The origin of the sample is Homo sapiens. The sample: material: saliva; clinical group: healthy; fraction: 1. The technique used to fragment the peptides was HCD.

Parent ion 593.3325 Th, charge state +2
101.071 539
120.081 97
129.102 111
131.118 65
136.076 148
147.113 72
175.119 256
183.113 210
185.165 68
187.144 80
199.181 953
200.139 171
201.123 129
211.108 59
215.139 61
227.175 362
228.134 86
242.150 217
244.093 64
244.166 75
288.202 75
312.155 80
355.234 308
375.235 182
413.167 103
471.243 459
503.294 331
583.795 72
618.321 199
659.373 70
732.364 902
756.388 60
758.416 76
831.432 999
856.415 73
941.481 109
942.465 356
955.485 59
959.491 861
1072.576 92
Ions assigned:
| m/z | ion |
|---|---|
| 175.119 | y1 |
| 288.202 | y2 |
| 375.235 | y3 |
| 503.294 | y4 |
| 618.321 | y5 |
| 732.364 | y6 |
| 831.432 | y7 |
| 959.491 | y8 |
| 1072.576 | y9 |
| 227.175 | b2 |
| 355.234 | b3 |
| 941.481 | y8-H2O |
| 942.465 | y8-NH3 |
| 471.243 | y8-H2O²⁺ |
| 199.181 | a2 |
| 183.113 | int SL-H2O |
| 200.139 | int QV-CO |
| 201.123 | int SL |
| 228.134 | int QV |
| 242.150 | int LQ |
| 244.093 | int DQ |
| 101.071 | immonium Q |
Candidate: LLQVNDQSLR
Reliability: 99%
Theoretical neutral mass: 1184.6513 Da
Precursor error: -0.7 ppm
Matched intensity: 85%
Bond coverage: 9 of 9
Neutral mass: 1184.650 Da
Order taken from the database: none